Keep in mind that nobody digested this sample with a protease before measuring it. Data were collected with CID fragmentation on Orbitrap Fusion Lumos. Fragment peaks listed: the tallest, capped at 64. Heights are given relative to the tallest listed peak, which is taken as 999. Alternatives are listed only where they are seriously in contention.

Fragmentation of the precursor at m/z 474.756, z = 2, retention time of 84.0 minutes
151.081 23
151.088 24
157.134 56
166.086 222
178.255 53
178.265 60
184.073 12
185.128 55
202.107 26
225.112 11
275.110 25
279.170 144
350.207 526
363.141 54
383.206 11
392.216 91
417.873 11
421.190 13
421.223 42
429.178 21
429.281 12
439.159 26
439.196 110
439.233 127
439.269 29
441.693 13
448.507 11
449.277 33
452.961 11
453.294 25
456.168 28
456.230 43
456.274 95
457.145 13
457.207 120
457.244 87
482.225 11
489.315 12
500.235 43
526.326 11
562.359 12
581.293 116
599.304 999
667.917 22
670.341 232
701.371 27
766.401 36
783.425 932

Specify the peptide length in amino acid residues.
8 residues in total.

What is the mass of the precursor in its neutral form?
First m/z − 1.00728, then × 2: 947.497 Da.

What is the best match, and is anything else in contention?
EEQLVALF, 99%

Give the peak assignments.
599.304 (b5); 783.425 (b7); 350.207 (y3); 670.341 (b6); 166.086 (y1); 279.170 (y2); 581.293 (b5-H2O); 157.134 (int AL-CO); 185.128 (int AL); 500.235 (b4); 766.401 (b7-NH3); 449.277 (y4); 562.359 (y5); 482.225 (b4-H2O)

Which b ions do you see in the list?
b4, b5, b6 and b7.

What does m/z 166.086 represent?
mz=166.086; ion=y1; description=the last residue (F), charge 1+